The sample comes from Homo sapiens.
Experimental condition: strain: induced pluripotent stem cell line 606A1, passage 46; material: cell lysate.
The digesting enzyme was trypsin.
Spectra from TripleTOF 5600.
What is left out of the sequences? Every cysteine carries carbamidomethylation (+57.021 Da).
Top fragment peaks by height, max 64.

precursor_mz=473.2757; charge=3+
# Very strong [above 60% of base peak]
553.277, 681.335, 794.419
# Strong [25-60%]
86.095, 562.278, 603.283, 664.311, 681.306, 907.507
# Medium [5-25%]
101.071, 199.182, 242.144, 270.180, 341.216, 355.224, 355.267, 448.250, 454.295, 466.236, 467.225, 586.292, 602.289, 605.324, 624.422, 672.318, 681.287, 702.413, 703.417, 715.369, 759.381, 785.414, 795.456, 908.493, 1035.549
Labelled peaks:
466.24 y3 +YQR
553.28 y4 +S
681.34 y5 +Q
794.42 y6 +I
907.51 y7 +L
1035.55 y8 +Q
270.18 b3 +GLV
664.31 y5-NH3
86.10 imm(L/I)
101.07 imm(Q)
ID: GLVLQLIQSYQR
Match probability: 99%
Modifications: none; Calculated mass: 1416.8089 Da; Backbone bonds with an ion: 7 of 11